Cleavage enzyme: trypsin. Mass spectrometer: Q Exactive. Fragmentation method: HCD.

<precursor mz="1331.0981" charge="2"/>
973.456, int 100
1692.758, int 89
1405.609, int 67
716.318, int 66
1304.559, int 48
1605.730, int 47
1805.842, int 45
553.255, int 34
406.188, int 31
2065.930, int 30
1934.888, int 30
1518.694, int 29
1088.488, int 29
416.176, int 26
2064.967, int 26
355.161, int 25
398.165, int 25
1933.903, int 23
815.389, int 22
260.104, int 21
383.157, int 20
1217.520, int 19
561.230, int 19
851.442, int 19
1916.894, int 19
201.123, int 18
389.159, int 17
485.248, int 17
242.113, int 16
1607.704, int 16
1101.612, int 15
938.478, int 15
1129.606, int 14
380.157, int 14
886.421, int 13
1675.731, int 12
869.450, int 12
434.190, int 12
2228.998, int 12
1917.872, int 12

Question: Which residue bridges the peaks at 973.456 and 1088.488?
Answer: The step is 115.032; aspartate (D) has residue mass 115.027 and matches it.

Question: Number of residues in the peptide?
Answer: It has 24 residues.

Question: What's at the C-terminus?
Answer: Arginine (R).

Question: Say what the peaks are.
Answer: 201.123 is int. LS, 389.159 is y3-NH3, 406.188 is y3, 416.176 is b5-H2O, 434.190 is b5, 553.255 is y4, 716.318 is y5, 815.389 is y6, 886.421 is y7, 973.456 is y8, 1088.488 is y9, 1217.520 is y10, 1304.559 is y11, 1405.609 is y12, 1518.694 is y13, 1605.730 is y14, 1675.731 is y15-NH3, 1692.758 is y15, 1805.842 is y16, 1916.894 is y17-NH3, 1933.903 is y17, 2064.967 is y18

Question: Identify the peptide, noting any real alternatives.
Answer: {"SSSTAYMQLSSLTSEDSAVYFC[+57.0215]AR": "99%"}

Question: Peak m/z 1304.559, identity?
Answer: At m/z 1304.559: y11, corresponding to the last 11 residues (SEDSAVYFCAR), charge 1+.

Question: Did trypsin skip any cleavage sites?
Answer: None.